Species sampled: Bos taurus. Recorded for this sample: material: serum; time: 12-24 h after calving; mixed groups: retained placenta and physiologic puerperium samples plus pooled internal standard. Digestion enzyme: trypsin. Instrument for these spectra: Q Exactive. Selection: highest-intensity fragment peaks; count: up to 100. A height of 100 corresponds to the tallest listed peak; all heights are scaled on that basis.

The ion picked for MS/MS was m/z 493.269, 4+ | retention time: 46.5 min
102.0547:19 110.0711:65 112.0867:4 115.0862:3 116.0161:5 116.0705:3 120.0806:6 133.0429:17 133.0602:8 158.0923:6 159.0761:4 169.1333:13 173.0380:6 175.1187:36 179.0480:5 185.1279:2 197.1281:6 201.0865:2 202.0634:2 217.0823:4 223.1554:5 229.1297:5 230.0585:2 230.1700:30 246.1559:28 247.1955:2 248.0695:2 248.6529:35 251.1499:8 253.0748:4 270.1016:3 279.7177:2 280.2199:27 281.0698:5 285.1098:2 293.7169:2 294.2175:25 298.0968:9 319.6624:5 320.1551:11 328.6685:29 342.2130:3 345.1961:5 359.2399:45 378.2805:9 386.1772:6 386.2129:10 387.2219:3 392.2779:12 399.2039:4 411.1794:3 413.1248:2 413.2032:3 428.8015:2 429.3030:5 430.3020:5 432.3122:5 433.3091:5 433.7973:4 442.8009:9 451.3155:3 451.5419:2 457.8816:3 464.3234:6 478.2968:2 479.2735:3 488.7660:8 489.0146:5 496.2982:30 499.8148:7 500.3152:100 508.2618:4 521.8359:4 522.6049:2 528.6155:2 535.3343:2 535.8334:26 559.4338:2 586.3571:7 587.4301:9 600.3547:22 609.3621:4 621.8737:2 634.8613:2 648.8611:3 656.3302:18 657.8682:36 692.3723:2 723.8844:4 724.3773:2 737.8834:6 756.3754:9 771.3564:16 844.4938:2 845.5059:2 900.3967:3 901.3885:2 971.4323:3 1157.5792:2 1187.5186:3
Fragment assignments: 102.05 [E immonium], 110.07 [H immonium], 112.09 [R-NH3 immonium], 133.04 [C(cam) immonium], 158.09 [y1-NH3], 169.13 [PV-CO internal], 175.12 [y1], 185.13 [LA internal], 197.13 [PV internal], 201.09 [AE internal], 217.08 [TD internal], 223.16 [HL-CO internal], 229.13 [y2-NH3], 230.17 [intact tag], 246.16 [y2], 248.65 [y4²⁺], 251.15 [HL internal], 270.10 [C(cam)H-CO internal], 294.22 [b1²⁺], 298.10 [C(cam)H internal], 320.16 [y5-NH3²⁺], 328.67 [y5²⁺], 342.21 [y3-NH3], 359.24 [y3], 386.18 [y6²⁺], 392.28 [b3²⁺], 411.18 [C(cam)HL internal], 413.12 [N(deam)C(cam)H internal], 413.20 [PVTD internal], 433.80 [b4-H2O²⁺], 442.80 [b4²⁺], 479.27 [y4-NH3], 488.77 [parent-H2O⁴⁺], 489.01 [parent-NH3⁴⁺], 496.30 [y4], 500.32 [b5²⁺], 535.83 [b6²⁺], 559.43 [a1], 587.43 [b1], 600.35 [b7²⁺], 648.86 [b8-H2O²⁺], 656.33 [y5], 657.87 [b8²⁺], 737.88 [b9²⁺], 771.36 [y6], 900.40 [y7], 971.43 [y8], 1187.52 [y10]
Top candidate: (tmt)-K(tmt)PVTDAEN(deam)C(cam)HLAR [0.99]
Formula: C78[13C]8H142N22[15N]2O26S
Calculated monoisotopic mass: 1969.0457 Da
Bonds covered: 11 of 12
From protein: Serotransferrin (TF, Q29443)
Residues: 595-607
Species: Bos taurus
Measured neutral mass: 1969.047 Da